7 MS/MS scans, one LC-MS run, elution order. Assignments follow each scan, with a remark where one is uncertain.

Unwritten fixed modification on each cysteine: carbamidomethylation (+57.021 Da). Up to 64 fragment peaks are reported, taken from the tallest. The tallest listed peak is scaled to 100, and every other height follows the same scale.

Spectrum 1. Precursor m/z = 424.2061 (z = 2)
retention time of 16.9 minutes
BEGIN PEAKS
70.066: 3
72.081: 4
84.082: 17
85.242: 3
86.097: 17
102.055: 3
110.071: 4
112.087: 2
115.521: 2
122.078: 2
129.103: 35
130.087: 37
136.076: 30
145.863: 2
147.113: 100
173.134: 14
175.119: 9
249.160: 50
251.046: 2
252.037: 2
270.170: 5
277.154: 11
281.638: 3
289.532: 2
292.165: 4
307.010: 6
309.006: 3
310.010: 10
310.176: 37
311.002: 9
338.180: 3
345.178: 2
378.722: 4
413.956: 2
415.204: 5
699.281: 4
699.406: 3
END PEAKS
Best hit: no reliable match

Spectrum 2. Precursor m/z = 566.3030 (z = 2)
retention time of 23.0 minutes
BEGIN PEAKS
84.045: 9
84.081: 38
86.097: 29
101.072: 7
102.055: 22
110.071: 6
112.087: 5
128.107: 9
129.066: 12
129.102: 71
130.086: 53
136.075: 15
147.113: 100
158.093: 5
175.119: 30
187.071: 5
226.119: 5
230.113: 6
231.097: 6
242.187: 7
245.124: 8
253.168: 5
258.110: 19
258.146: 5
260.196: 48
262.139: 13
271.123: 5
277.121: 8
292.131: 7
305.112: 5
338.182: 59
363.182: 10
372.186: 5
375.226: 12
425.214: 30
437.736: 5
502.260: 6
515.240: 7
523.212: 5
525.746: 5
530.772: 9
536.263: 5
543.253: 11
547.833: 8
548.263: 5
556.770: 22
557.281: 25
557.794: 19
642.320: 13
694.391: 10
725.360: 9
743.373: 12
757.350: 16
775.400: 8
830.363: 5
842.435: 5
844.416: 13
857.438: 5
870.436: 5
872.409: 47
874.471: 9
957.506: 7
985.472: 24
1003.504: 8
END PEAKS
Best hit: no confident match

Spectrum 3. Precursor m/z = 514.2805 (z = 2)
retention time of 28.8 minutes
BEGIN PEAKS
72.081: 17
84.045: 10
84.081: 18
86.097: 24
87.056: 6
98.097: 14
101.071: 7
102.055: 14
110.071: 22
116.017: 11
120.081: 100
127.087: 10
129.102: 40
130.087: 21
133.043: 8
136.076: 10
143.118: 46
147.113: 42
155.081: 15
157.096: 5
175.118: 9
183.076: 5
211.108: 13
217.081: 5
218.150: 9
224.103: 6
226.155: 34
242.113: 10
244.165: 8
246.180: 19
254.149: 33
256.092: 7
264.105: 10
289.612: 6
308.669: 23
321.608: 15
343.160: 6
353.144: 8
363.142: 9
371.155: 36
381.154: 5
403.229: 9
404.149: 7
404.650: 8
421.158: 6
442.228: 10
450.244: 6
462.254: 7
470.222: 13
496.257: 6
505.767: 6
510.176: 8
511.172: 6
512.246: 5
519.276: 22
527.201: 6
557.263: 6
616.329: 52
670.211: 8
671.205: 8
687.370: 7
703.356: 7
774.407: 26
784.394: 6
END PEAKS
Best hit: none found

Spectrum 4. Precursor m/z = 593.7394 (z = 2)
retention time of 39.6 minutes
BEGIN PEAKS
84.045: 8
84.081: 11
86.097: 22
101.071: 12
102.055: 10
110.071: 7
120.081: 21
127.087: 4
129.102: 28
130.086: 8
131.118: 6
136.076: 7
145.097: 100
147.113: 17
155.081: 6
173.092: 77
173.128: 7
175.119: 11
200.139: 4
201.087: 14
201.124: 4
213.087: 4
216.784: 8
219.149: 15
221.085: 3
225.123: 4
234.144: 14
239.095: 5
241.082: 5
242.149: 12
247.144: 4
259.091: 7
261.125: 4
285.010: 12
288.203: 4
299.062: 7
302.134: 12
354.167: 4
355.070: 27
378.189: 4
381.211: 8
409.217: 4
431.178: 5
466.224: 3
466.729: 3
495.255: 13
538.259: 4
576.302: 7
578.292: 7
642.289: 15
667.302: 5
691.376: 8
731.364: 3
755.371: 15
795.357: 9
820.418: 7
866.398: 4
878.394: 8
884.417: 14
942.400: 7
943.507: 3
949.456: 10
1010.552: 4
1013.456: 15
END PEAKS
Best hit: unassigned

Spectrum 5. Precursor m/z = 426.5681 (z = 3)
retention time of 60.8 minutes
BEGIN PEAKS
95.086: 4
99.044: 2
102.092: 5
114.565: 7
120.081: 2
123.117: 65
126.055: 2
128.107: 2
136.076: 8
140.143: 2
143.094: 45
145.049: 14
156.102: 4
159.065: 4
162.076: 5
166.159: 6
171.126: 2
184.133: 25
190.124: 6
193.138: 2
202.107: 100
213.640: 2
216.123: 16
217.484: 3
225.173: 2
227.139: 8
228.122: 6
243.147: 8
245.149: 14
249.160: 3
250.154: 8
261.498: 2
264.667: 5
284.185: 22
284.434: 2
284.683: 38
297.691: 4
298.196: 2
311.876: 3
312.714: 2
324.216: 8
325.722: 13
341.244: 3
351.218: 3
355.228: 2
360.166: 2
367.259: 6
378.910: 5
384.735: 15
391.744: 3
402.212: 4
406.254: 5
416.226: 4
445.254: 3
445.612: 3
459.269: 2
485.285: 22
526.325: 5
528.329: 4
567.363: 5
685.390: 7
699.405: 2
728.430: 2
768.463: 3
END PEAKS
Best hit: no peptide assigned

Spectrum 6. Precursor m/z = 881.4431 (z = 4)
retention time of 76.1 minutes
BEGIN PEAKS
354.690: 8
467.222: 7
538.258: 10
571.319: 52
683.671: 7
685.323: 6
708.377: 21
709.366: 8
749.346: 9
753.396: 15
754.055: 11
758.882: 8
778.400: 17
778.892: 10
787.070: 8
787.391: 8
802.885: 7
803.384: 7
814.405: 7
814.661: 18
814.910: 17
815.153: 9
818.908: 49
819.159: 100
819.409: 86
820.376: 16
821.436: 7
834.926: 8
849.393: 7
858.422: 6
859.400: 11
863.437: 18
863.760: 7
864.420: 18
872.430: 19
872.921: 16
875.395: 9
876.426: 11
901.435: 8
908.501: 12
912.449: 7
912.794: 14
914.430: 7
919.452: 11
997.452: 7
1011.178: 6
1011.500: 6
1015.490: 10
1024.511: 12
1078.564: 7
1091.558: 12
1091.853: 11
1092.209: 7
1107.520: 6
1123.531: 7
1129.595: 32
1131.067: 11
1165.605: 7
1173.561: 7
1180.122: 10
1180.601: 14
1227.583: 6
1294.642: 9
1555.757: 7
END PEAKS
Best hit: unidentified

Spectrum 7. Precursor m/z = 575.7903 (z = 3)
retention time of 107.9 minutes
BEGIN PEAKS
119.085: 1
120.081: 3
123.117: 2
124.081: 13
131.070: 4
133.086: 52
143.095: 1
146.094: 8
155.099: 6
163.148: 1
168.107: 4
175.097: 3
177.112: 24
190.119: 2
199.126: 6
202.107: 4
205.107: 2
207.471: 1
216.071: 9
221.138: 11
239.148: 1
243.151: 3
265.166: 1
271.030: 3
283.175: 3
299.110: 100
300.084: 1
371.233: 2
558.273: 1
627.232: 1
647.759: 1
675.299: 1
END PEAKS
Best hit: unassigned

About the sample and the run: In terms of species, the sample is from Mus musculus. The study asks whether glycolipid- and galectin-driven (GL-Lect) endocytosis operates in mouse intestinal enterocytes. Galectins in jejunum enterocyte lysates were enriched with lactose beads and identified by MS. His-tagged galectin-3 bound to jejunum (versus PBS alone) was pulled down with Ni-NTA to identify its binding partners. Sample details: strain: C57BL/6; material: jejunum enterocytes. Digestion enzyme: trypsin. Fragmented using HCD.